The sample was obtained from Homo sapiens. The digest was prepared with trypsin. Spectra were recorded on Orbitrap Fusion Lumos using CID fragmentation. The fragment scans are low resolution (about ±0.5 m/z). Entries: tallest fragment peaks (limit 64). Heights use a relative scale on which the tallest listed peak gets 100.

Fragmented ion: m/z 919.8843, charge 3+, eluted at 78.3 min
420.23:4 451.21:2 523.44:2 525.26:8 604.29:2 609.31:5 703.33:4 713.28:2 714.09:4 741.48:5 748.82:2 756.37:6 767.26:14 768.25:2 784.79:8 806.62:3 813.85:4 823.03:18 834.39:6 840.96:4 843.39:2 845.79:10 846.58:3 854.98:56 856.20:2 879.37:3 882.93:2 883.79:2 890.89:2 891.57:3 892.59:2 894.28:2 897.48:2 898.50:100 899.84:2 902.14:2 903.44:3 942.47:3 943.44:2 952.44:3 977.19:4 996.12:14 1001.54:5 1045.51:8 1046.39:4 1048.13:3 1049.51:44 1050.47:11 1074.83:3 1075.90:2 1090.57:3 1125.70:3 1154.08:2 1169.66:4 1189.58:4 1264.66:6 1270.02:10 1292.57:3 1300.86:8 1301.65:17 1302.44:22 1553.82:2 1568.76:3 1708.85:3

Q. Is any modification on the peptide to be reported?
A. Yes: a TMTpro tag on the N-terminus, oxidation on M2, a TMTpro tag on K10 and a TMTpro tag on K17.

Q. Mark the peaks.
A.
b1: 420.23
y1: 451.21
y7²⁺: 525.26
y3: 609.31
y8²⁺: 741.48
y4: 756.37
b4: 767.26
b4 iso1: 768.25
y9²⁺: 784.79
y10²⁺: 834.39
b10-H2O²⁺: 845.79
b10²⁺: 854.98
b11²⁺: 903.44
y6: 952.44
y13²⁺: 996.12
b13²⁺: 1001.54
y14²⁺: 1045.51
y7: 1049.51
y7 iso1: 1050.47
b7: 1090.57
b15²⁺: 1125.70
y16²⁺: 1169.66
b8: 1189.58
y9: 1568.76
b10: 1708.85

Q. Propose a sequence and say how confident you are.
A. (+304.21)-DM(+15.99)TVPILVSK(+304.21)PPVFTGK(+304.21)
Confidence: 0.99

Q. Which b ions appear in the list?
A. b1, b4, b7, b8, b10, b11, b13 and b15.

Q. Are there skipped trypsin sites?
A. Zero.